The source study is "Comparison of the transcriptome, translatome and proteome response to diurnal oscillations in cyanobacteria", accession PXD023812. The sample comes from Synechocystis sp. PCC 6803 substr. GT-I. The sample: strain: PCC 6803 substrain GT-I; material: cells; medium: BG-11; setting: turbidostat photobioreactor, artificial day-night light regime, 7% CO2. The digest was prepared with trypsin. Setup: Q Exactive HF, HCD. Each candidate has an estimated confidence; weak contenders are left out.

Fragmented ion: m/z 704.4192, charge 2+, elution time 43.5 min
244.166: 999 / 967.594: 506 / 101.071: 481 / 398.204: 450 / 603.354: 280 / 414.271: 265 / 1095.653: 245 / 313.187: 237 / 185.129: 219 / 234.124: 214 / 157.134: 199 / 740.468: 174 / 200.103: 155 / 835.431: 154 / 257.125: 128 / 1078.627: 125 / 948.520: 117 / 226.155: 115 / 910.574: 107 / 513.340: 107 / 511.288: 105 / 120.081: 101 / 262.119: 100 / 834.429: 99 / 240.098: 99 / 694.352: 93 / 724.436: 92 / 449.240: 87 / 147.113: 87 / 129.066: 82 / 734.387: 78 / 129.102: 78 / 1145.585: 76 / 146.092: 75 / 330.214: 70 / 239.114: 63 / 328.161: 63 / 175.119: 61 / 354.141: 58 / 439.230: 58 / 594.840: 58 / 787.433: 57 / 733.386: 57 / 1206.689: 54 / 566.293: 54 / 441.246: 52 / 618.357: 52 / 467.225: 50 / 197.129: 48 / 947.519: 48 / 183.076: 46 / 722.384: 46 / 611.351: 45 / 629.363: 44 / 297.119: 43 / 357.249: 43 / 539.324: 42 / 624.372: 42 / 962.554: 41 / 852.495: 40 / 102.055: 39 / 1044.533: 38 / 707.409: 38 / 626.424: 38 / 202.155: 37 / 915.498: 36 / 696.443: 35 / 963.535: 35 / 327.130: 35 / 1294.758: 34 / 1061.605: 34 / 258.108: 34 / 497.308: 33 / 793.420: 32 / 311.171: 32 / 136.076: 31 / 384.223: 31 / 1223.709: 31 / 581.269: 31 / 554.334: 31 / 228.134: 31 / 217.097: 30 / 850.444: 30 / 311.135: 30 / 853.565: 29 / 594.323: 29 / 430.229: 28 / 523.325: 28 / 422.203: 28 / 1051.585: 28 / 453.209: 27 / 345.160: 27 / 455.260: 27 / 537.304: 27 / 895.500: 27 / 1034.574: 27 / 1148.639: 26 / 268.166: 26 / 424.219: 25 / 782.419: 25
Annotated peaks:
101.071 → immonium Q
129.102 → y(1)-H2O
147.113 → y(1)
157.134 → a(2)
185.129 → b(2)
200.103 → internal AQ
226.155 → y(2)-H2O
228.134 → internal IN
244.166 → y(2)
257.125 → internal QQ
268.166 → internal GIP
313.187 → b(3)
328.161 → internal AQQ
357.249 → y(3)
384.223 → internal NLVG
414.271 → y(4)
424.219 → b(4)-NH3
441.246 → b(4)
513.340 → y(5)
626.424 → y(6)
740.468 → y(7)
782.419 → b(8)
895.500 → b(9)
910.574 → y(9)
967.594 → y(10)
1051.585 → b(11)
1078.627 → y(11)-NH3
1095.653 → y(11)
1206.689 → y(12)-NH3
1223.709 → y(12)
1294.758 → y(13)
Candidate sequences: {"IAQQGGINLVGIPK": 0.99}
Precursor error: -0.5 ppm; Bond coverage: 12 of 13; From protein: ATP-dependent 6-phosphofructokinase 1 (pfkA1, P72830); Protein positions: 126-139; Species: Synechocystis sp.; Observed mass: 1406.824 Da; Stretches of unproven order: G6-I7